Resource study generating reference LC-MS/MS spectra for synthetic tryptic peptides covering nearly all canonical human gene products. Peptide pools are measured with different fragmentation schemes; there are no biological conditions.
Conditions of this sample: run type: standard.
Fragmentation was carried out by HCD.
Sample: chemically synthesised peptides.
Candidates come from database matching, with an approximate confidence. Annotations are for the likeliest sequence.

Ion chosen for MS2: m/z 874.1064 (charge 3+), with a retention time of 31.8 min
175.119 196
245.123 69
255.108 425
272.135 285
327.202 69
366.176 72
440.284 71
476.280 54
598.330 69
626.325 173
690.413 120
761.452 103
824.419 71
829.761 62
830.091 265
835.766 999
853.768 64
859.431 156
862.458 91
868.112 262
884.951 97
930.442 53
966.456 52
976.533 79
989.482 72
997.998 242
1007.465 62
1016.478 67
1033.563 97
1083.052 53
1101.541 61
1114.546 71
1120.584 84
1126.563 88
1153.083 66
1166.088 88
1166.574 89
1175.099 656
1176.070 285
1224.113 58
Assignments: 175.119 y1, 476.280 y4, 690.413 y6, 761.452 y7, 976.533 y9, 1033.563 y10, 1120.584 y11, 884.951 y17²⁺, 997.998 y19²⁺, 1083.052 y21²⁺, 1126.563 y22²⁺, 1175.099 y23²⁺, 835.766 y24³⁺, 272.135 b2, 626.325 b6, 930.442 b18²⁺, 1016.478 b20²⁺, 245.123 y2-NH3, 989.482 y19-NH3²⁺, 1166.088 y23-H2O²⁺, 1166.574 y23-NH3²⁺, 255.108 b2-NH3, 1007.465 b20-H2O²⁺, 1114.546 b22-H2O²⁺, 598.330 a6, 868.112 precursor-H2O³⁺
Match: DRPSGIPERFSGSNSGNTATLTISR (99%)
Mods: none
Calculated mass: 2619.3001 Da
Mass error: -1.0 ppm
Bond coverage: 14 of 24